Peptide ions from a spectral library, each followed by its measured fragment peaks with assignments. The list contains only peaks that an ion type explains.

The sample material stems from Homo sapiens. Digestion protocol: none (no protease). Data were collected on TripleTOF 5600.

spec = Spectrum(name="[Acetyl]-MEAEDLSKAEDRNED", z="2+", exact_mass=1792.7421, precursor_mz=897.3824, masses=np.array([146.066, 245.080, 303.104, 374.142, 445.161, 533.231, 618.196, 648.255, 777.304, 848.341, 976.437, 1063.459, 1176.540, 1291.569, 1402.586, 1420.619, 1491.647, 1793.755]), heights=np.array([70, 62, 435, 175, 86, 145, 70, 153, 66, 191, 110, 215, 134, 165, 95, 68, 138, 999]), annotation=["a1", "y2-H2O", "b2", "b3", "internal EAED", "y4", "b5", "y5", "y6", "y7", "y8", "y9", "y10", "y11", "y12-H2O", "y12", "y13", "prec"])
Assignment confidence: 0.99

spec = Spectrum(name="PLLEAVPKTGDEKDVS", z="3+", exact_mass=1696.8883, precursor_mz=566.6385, masses=np.array([183.151, 187.110, 211.143, 324.224, 453.279, 524.308, 623.317, 623.379, 850.380, 1075.522, 1487.754, 1592.878, 1600.888, 1697.886]), heights=np.array([192, 64, 274, 64, 70, 69, 82, 75, 91, 280, 147, 117, 86, 999]), annotation=["a2", "y2-H2O", "b2", "b3", "b4", "b5", "y12 2+", "b6", "y8", "y10", "y14", "b15", "y15", "prec"])
Assignment confidence: 0.99

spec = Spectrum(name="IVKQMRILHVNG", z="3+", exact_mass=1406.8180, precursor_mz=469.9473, masses=np.array([110.073, 185.166, 190.081, 289.150, 544.299, 639.363, 869.533, 982.629, 1067.575, 1091.686, 1119.706, 1178.635, 1190.764, 1195.683, 1218.757, 1294.749, 1407.836]), heights=np.array([109, 78, 26, 23, 26, 44, 24, 34, 23, 75, 202, 45, 37, 173, 41, 94, 999]), annotation=["immonium H", "a2", "y2", "y3", "internal KQMR", "y11-NH3 2+", "b7", "b8", "y9", "a9", "b9", "y10-NH3", "a10", "y10", "b10", "y11", "prec"])
Assignment confidence: 0.99

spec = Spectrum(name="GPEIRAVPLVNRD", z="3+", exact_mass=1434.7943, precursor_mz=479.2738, masses=np.array([127.090, 183.152, 211.149, 270.195, 284.133, 387.155, 399.236, 404.194, 467.290, 503.260, 553.315, 567.335, 596.356, 616.344, 624.341, 695.421, 696.366, 713.398, 723.417, 820.474, 905.563, 933.553, 1152.700, 1264.713, 1281.718, 1435.812]), heights=np.array([45, 59, 63, 30, 35, 21, 21, 126, 21, 254, 104, 20, 75, 213, 119, 420, 32, 999, 509, 65, 27, 21, 65, 19, 109, 452]), annotation=["a2", "internal PL-CO", "internal PL", "internal IR", "b3", "y3-NH3", "internal EIR", "y3", "b9 2+", "y4", "b5", "internal PEIRA", "a6", "y5", "b6", "a7", "y6-NH3", "y6", "b7", "b8", "a9", "b9", "y10", "y11-NH3", "y11", "prec"])
Assignment confidence: 0.99

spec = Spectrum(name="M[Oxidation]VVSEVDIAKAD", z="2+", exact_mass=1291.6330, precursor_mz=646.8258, masses=np.array([219.115, 247.112, 271.182, 282.184, 316.153, 333.175, 346.180, 404.219, 431.183, 517.293, 544.262, 562.249, 615.305, 632.318, 731.391, 776.346, 860.442, 889.445, 947.473, 960.485, 1046.540, 1292.631]), heights=np.array([999, 698, 167, 232, 120, 402, 505, 390, 291, 136, 209, 98, 244, 104, 141, 157, 169, 104, 637, 166, 720, 370]), annotation=["a2", "b2", "internal AKA", "b3-CH4SO", "y3-NH3", "y3", "b3", "y4", "internal SEVD", "y5", "b5-H2O", "b5", "y6-NH3", "y6", "y7", "b7", "y8", "b8", "y9", "b9", "y10", "prec"])
Assignment confidence: 0.99